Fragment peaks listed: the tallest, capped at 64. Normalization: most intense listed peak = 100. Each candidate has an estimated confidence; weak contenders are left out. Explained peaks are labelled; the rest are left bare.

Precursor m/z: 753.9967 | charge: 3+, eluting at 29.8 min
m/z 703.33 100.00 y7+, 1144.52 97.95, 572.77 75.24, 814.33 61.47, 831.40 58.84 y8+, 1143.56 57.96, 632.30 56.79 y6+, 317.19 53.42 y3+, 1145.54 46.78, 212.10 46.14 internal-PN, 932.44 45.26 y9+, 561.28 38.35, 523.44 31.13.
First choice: [Acetyl]-M[Oxidation]EEQNQTPTPNTQAAEDAAR [good, 90%]
Mods: acetylation on the N-terminus and oxidation on M1
Calculated mass: 2258.9710 Da
Share of listed intensity explained: 47%
Backbone bonds with an ion: 5 of 19
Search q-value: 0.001
Precursor neutral mass: 2258.968 Da

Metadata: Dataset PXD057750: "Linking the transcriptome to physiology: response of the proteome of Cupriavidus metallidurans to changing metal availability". The sample derives from Cupriavidus metallidurans CH34. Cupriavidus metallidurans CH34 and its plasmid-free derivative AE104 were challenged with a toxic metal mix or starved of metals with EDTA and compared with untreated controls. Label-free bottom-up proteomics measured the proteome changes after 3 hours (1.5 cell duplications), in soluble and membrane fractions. The sample: medium: Tris-buffered mineral salt medium with sodium gluconate. Digested with trypsin. Run on Orbitrap Exploris 480, fragmented with HCD.